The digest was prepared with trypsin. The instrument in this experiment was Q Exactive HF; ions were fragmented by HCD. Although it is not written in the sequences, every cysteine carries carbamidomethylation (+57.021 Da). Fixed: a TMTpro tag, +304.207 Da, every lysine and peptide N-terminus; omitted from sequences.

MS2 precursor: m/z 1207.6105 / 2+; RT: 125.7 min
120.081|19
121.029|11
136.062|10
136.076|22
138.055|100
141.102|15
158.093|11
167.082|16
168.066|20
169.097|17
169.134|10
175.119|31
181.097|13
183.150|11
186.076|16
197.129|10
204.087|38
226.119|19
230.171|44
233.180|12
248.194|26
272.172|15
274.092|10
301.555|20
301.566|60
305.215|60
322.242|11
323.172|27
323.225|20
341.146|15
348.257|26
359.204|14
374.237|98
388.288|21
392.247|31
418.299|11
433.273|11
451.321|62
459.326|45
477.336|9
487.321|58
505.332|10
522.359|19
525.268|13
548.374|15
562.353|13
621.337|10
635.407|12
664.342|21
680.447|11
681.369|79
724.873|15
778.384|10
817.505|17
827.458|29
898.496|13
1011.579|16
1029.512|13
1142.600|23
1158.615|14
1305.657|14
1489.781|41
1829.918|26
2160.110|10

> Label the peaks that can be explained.
immonium F = 120.081, immonium Y = 136.076, y1-NH3+ = 158.093, y1+ = 175.119, internal-PAG = 226.119, tag ion = 305.215, internal-PPQ = 323.172, internal-PAGD = 341.146, y3+ = 359.204, b2-H3PO4+ = 487.321, internal-PAGDAL = 525.268, b3-H2O+ = 664.342, y6+ = 681.369, y7-NH3+ = 778.384, b6-H3PO4+ = 827.458, b7-H3PO4+ = 898.496, b8-H3PO4+ = 1011.579, y9+ = 1029.512, y10+ = 1142.600, prec-H3PO4++ = 1158.615, y11+ = 1305.657, y13+ = 1489.781, y17+ = 1829.918

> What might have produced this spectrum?
S(ph)LPAGDALYLSFNPPQPSR - 0.99

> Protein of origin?
Rho guanine nucleotide exchange factor 2 (Arhgef2, Q60875), residues 885 to 903.